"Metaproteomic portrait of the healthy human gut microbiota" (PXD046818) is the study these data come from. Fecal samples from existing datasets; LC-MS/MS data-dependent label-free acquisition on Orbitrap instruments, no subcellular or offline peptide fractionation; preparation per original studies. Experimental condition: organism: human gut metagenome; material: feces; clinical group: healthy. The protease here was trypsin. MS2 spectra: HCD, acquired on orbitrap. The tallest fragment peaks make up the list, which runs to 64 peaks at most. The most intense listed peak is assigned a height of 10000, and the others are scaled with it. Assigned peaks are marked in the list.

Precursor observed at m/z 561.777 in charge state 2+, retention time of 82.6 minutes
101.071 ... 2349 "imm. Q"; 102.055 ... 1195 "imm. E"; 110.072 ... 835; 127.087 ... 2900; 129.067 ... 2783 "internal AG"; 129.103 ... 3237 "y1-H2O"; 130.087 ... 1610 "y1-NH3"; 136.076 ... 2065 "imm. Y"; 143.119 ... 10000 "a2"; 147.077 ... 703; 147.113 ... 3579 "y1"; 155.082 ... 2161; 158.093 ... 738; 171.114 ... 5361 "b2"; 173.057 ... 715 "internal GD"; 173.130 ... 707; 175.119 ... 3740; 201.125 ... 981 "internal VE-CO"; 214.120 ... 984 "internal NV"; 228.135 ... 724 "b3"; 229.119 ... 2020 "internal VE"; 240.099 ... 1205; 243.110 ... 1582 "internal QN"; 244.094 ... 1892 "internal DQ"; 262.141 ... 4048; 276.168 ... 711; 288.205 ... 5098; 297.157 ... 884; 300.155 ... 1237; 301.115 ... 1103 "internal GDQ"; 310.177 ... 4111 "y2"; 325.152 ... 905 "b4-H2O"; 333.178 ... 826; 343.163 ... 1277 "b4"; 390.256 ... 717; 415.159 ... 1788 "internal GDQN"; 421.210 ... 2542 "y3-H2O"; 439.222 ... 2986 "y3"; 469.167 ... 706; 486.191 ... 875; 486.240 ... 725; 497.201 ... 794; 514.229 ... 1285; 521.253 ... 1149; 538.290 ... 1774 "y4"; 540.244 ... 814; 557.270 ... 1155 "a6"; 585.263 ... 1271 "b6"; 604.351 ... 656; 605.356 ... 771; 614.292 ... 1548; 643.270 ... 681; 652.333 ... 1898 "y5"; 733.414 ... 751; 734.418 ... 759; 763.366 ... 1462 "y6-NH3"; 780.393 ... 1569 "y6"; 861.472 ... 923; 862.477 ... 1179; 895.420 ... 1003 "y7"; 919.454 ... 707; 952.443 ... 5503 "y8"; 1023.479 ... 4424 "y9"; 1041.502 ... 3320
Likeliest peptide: VAGDQNVEYK - firm, 99%
Modified residues: none; Intensity explained: 63%; Bond coverage: 9 of 9; Specificity: one end was not made by the enzyme; Stretches of unproven order: none